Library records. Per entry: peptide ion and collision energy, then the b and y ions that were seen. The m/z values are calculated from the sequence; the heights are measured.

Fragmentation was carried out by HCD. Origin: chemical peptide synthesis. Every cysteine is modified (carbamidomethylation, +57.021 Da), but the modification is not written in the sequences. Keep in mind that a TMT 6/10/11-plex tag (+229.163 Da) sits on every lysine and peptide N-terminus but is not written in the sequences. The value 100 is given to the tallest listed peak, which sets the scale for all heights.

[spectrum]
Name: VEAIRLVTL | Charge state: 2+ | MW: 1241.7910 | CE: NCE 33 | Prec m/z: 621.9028
#m/z (Th)	Abundance [%]	assignment
132.102	8	y(1)
233.150	92	y(2)
301.205	2	y(5)²⁺
329.239	74	b(1)
332.218	5	y(3)
399.755	100	b(5)²⁺
445.302	2	y(4)
456.297	23	b(6)²⁺
458.281	49	b(2)
505.832	86	b(7)²⁺
529.318	42	b(3)
556.355	92	b(8)²⁺
601.403	13	y(5)
642.402	24	b(4)
714.487	7	y(6)
785.524	29	y(7)
798.503	2	b(5)
914.567	46	y(8)
1010.656	4	b(7)

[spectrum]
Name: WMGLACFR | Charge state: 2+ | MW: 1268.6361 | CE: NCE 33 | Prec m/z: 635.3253
#m/z (Th)	Abundance [%]	assignment
175.119	97	y(1)
322.187	19	y(2)
416.250	95	b(1)
547.290	50	b(2)
553.255	17	y(4)
604.311	48	b(3)
717.396	69	b(4)
723.361	67	y(6)
788.433	78	b(5)
854.401	100	y(7)
948.463	61	b(6)
1095.532	13	b(7)

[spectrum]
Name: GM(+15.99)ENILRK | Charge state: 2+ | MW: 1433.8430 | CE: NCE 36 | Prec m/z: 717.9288
#m/z (Th)	Abundance [%]	assignment
287.192	21	b(1)
376.276	100	y(1)
379.776	4	y(4)²⁺
434.227	4	b(2)
436.798	51	y(5)²⁺
501.319	20	y(6)²⁺
530.295	9	b(7)²⁺
532.377	11	y(2)
563.270	7	b(3)
645.461	12	y(3)
758.545	9	y(4)
790.397	4	b(5)
872.588	31	y(5)
903.481	5	b(6)
1001.630	21	y(6)
1059.582	10	b(7)

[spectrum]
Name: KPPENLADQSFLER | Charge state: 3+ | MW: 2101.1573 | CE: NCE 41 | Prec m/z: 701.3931
#m/z (Th)	Abundance [%]	assignment
175.119	100	y(1)
294.218	39	b(1)²⁺
304.162	11	y(2)
342.744	20	b(2)²⁺
390.206	2	y(6)²⁺
391.270	2	b(3)²⁺
417.246	11	y(3)
455.792	47	b(4)²⁺
512.813	90	b(5)²⁺
564.314	12	y(4)
569.355	30	b(6)²⁺
587.428	78	b(1)
604.874	20	b(7)²⁺
651.346	20	y(5)
662.387	57	b(8)²⁺
709.849	2	y(12)²⁺
726.417	15	b(9)²⁺
758.376	12	y(13)²⁺
769.933	6	b(10)²⁺
779.405	89	y(6)
894.432	24	y(7)
910.576	3	b(4)
965.469	36	y(8)
1024.619	7	b(5)
1078.553	10	y(9)
1137.703	1	b(6)
1192.596	16	y(10)
1208.740	1	b(7)
1321.638	7	y(11)
1418.691	15	y(12)
1515.744	24	y(13)

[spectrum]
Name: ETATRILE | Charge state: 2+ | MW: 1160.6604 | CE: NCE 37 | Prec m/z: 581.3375
#m/z (Th)	Abundance [%]	assignment
148.060	15	y(1)
261.145	32	y(2)
359.213	40	b(1)
394.727	100	b(5)²⁺
451.269	33	b(6)²⁺
460.260	45	b(2)
507.811	32	b(7)²⁺
530.330	8	y(4)
531.298	77	b(3)
631.377	18	y(5)
632.345	48	b(4)
702.414	23	y(6)
803.462	67	y(7)

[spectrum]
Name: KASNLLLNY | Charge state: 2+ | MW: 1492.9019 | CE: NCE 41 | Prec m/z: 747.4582
#m/z (Th)	Abundance [%]	assignment
182.081	3	y(1)
296.124	2	y(2)
430.274	100	b(4)²⁺
486.816	56	b(5)²⁺
543.358	21	b(6)²⁺
587.428	9	b(1)
599.900	2	b(7)²⁺
658.465	3	b(2)
745.497	3	b(3)
859.540	27	b(4)
972.624	11	b(5)
1085.708	3	b(6)

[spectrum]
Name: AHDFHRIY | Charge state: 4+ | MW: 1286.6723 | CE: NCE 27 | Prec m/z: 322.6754
#m/z (Th)	Abundance [%]	assignment
182.081	39	y(1)
219.637	83	b(2)²⁺
277.150	75	b(3)²⁺
279.812	9	b(5)³⁺
294.666	37	y(4)²⁺
295.165	21	y(2)
301.207	69	b(1)
329.831	11	y(7)³⁺
331.845	100	b(6)³⁺
350.684	8	b(4)²⁺
368.200	21	y(5)²⁺
369.540	8	b(7)³⁺
419.214	8	b(5)²⁺
425.714	19	y(6)²⁺
438.266	20	b(2)
451.266	55	y(3)
494.243	11	y(7)²⁺
497.264	15	b(6)²⁺
553.293	48	b(3)
588.325	28	y(4)
700.362	12	b(4)
735.394	5	y(5)
850.421	7	y(6)

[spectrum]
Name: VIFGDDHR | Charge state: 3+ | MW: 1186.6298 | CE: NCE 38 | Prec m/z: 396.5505
#m/z (Th)	Abundance [%]	assignment
156.593	8	y(2)²⁺
175.119	27	y(1)
214.106	6	y(3)²⁺
271.620	3	y(4)²⁺
300.130	3	y(5)²⁺
312.178	75	y(2)
329.239	100	b(1)
427.205	7	y(3)
442.323	55	b(2)
542.232	3	y(4)
589.391	2	b(3)
599.253	12	y(5)
646.413	1	b(4)
746.322	2	y(6)

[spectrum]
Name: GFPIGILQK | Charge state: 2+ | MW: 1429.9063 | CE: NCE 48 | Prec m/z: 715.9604
#m/z (Th)	Abundance [%]	assignment
287.192	100	b(1)
376.276	28	y(1)
434.260	60	b(2)
504.334	14	y(2)
531.313	7	b(3)
617.418	12	y(3)
644.397	7	b(4)
701.418	17	b(5)
730.502	2	y(4)
787.524	6	y(5)
814.502	4	b(6)
900.608	1	y(6)
927.586	1	b(7)
997.661	2	y(7)

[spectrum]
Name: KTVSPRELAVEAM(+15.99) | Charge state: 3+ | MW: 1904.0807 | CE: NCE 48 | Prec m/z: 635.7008
#m/z (Th)	Abundance [%]	assignment
166.053	100	y(1)
237.090	23	y(2)
294.218	10	b(1)²⁺
344.742	14	b(2)²⁺
394.276	23	b(3)²⁺
437.792	43	b(4)²⁺
486.318	5	b(5)²⁺
564.369	10	b(6)²⁺
587.428	13	b(1)
628.890	19	b(7)²⁺
685.432	15	b(8)²⁺
688.476	6	b(2)
720.951	15	b(9)²⁺
770.485	4	b(10)²⁺
787.544	6	b(3)
835.006	2	b(11)²⁺
874.576	9	b(4)
1256.773	4	b(7)

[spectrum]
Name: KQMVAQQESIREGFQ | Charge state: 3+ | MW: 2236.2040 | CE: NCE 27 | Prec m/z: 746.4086
#m/z (Th)	Abundance [%]	assignment
147.076	66	y(1)
294.145	7	y(2)
294.218	11	b(1)²⁺
351.166	2	y(3)
358.247	16	b(2)²⁺
423.767	52	b(3)²⁺
473.301	100	b(4)²⁺
480.209	3	y(4)
508.820	69	b(5)²⁺
572.849	76	b(6)²⁺
587.428	6	b(1)
636.310	11	y(5)
636.879	57	b(7)²⁺
701.400	62	b(8)²⁺
744.916	26	b(9)²⁺
749.394	9	y(6)
801.458	14	b(10)²⁺
836.426	32	y(7)
879.508	5	b(11)²⁺
944.030	3	b(12)²⁺
945.596	5	b(4)
965.469	26	y(8)
972.540	7	b(13)²⁺
1016.633	7	b(5)
1046.075	15	b(14)²⁺
1093.527	17	y(9)
1221.586	14	y(10)
1292.623	20	y(11)
1391.691	5	y(12)